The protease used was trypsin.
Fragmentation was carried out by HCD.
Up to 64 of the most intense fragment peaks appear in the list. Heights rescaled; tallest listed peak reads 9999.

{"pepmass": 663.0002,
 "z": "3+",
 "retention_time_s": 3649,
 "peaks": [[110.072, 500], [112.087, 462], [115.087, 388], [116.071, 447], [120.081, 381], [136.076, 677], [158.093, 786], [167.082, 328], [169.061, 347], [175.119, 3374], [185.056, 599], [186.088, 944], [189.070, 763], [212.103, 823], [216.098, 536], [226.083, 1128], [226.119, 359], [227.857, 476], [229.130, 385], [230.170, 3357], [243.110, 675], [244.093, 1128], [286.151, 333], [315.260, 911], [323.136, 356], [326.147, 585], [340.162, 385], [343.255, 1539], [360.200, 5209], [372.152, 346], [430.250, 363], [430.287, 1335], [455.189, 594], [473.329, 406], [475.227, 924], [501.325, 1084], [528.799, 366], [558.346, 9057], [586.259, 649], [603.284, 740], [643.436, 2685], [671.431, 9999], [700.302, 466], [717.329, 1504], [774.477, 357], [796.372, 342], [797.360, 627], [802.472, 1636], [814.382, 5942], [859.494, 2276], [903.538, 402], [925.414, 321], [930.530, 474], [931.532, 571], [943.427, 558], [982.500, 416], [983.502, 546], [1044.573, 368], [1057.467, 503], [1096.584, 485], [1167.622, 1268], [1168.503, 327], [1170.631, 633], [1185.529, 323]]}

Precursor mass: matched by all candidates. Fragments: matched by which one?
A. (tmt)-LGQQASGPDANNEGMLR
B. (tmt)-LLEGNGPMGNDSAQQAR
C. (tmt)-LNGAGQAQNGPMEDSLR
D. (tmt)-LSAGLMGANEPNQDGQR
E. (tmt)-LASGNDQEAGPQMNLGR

D = (tmt)-LSAGLMGANEPNQDGQR.

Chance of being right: 0.99
Labelled peaks: 112.087 [immonium R-NH3], 158.093 [y1-NH3], 175.119 [y1], 186.088 [int AN], 189.070 [int MG], 212.103 [int PN], 216.098 [int SAG], 226.083 [int NE-H2O], 230.170 [tag ion], 243.110 [int NQ], 244.093 [int NE], 286.151 [y2-NH3], 315.260 [a1], 340.162 [int PNQ], 343.255 [b1], 360.200 [y3], 372.152 [int GANE], 430.287 [b2], 455.189 [int NEPN], 473.329 [a3], 475.227 [y4], 501.325 [b3], 558.346 [b4], 586.259 [y5-NH3], 603.284 [y5], 643.436 [a5], 671.431 [b5], 700.302 [y6-NH3], 717.329 [y6], 774.477 [a6], 796.372 [y7-H2O], 797.360 [y7-NH3], 802.472 [b6], 814.382 [y7], 859.494 [b7], 925.414 [y8-H2O], 930.530 [b8], 943.427 [y8], 1044.573 [b9], 1057.467 [y9], 1168.503 [y11-NH3], 1185.529 [y11]